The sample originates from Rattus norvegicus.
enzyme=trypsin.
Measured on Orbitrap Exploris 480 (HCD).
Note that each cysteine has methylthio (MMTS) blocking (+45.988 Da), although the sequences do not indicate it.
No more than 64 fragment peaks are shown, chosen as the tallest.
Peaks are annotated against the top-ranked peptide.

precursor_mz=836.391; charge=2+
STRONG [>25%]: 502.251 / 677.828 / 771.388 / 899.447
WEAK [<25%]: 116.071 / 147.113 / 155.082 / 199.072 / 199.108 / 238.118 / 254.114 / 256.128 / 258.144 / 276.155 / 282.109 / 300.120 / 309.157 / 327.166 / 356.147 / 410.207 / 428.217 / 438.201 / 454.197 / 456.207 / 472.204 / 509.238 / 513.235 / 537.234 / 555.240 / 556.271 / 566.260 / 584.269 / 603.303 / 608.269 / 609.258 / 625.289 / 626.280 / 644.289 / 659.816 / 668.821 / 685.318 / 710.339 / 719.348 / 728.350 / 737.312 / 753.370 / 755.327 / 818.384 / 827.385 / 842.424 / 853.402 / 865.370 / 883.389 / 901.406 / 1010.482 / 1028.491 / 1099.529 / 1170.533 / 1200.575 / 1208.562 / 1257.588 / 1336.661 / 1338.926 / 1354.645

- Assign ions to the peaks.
  y1 +K	147.113
y2 +E	276.155
y4 +PE	502.251
y5 +T	603.303
y7 +PA	771.388
y8 +A	842.424
y9 +G	899.447
y10 +E	1028.491
y11 +A	1099.529
y12 +T	1200.575
y13 +G	1257.588
y14 +P	1354.645
y14 2+	677.828
y15 2+ +T	728.350
b5	472.204
b7 +TA	644.289
b13	1170.533
y2-H2O	258.144
y7-H2O	753.370
y10-H2O	1010.482
y14-H2O 2+	668.821
y15-H2O 2+	719.348
b2-H2O	199.072
b3-H2O	300.120
b5-H2O	454.197
b6-H2O	555.240
b7-H2O	626.280
b8-H2O	755.327
b10-H2O	883.389
prec-H2O 2+	827.385
internal PG	155.082
internal TP	199.108
internal TPG-H2O	238.118
internal TPG	256.128
internal PGTA	327.166
internal PEE	356.147
internal PGTAE	456.207

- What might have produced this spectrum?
  ESTPGTAEGAPATPEEK
Probability: 99%
Other candidates: none

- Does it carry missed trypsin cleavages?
  The peptide contains none.